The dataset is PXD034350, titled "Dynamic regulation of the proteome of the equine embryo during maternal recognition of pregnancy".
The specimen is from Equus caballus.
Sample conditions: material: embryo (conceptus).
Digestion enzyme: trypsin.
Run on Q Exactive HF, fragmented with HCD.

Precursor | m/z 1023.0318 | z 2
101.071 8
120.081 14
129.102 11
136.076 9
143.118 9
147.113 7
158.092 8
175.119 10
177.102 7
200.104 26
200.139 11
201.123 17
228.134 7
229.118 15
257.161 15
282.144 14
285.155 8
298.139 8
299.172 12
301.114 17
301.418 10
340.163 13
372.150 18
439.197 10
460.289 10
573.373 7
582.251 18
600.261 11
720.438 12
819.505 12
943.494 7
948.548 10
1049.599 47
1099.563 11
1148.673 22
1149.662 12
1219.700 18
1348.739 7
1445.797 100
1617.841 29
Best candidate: EVAQD(cam)PEAVTEVFLTALR
Certainty: 90%
Also possible: nothing close
Monoisotopic mass: 2044.0477 Da | Explained intensity: 76% | Bond coverage: 13 of 17 | Protein match: Estradiol 17-beta-dehydrogenase (HSD17B1, A0A5K1UDC8) | Position in protein: 229-246 | Taxon: Equus caballus | Precursor neutral mass: 2044.049 Da | Order not shown by the fragments: E1-V2, A3-Q4, T15-L17
Fragment matches: 101.071 = Imm-Q; 120.081 = Imm-F; 158.092 = y(1)-NH3; 175.119 = y(1); 200.104 = internal-AQ; 201.123 = a(2); 229.118 = b(2); 282.144 = b(3)-H2O; 298.139 = internal-PEA; 299.172 = internal-VAQ; 301.114 = internal-QD(cam); 372.150 = internal-AQD(cam); 460.289 = y(4); 573.373 = y(5); 582.251 = b(5)-H2O; 600.261 = b(5); 720.438 = y(6); 819.505 = y(7); 948.548 = y(8); 1049.599 = y(9); 1148.673 = y(10); 1219.700 = y(11); 1348.739 = y(12); 1445.797 = y(13); 1617.841 = y(14)